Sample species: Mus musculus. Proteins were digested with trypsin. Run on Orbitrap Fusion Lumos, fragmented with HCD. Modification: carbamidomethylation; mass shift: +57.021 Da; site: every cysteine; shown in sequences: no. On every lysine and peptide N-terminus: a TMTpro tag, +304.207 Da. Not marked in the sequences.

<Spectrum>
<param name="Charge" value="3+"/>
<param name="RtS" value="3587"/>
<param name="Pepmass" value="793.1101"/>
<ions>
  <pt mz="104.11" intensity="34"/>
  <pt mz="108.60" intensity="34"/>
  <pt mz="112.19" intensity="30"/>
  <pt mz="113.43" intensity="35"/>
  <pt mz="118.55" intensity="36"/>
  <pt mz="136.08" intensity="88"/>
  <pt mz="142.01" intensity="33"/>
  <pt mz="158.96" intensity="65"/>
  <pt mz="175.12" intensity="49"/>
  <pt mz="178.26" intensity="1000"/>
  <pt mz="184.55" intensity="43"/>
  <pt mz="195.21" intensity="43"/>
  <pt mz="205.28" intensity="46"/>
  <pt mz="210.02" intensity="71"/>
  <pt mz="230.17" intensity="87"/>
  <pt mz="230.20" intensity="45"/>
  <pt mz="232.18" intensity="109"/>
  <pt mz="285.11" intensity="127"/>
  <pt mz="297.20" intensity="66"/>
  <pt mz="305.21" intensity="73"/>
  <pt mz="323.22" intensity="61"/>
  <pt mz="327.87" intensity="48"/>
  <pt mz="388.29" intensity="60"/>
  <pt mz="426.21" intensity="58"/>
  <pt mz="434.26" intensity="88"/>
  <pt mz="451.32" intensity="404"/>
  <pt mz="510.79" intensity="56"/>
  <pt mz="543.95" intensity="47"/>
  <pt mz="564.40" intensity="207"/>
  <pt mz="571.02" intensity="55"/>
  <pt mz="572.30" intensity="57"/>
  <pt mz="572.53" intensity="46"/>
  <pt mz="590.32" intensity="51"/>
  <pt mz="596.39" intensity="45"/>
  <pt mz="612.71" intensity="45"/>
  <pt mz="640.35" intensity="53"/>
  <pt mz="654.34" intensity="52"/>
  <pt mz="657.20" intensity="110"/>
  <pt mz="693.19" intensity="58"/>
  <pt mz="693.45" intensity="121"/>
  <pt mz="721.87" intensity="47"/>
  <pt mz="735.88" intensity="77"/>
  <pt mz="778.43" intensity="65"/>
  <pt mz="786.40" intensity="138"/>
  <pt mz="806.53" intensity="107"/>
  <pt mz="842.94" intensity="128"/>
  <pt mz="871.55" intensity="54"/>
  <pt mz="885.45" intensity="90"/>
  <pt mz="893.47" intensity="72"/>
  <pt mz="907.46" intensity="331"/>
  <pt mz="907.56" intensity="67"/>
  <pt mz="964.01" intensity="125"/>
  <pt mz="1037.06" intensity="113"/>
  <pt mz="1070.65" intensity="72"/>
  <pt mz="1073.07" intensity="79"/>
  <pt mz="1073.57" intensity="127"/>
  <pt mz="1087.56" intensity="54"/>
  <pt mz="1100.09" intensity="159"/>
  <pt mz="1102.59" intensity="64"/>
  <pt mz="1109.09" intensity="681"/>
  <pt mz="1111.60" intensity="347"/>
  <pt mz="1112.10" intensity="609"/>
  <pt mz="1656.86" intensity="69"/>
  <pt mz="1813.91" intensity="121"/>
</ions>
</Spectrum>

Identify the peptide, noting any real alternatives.
ETTIRDTGEYTLELK
Confidence: 0.99

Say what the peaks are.
451.32 = y1, 564.40 = y2, 693.45 = y3, 806.53 = y4, 1070.65 = y6, 434.26 = b1, 510.79 = b6²⁺, 654.34 = b9²⁺, 735.88 = b10²⁺, 786.40 = b11²⁺, 842.94 = b12²⁺, 1813.91 = b13, 907.46 = b13²⁺, 964.01 = b14²⁺, 136.08 = imm(Y), 305.21 = whole tag

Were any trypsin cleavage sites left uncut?
n = 1; after R5.

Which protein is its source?
Titin (Ttn, A2ASS6), residues 31589 to 31603.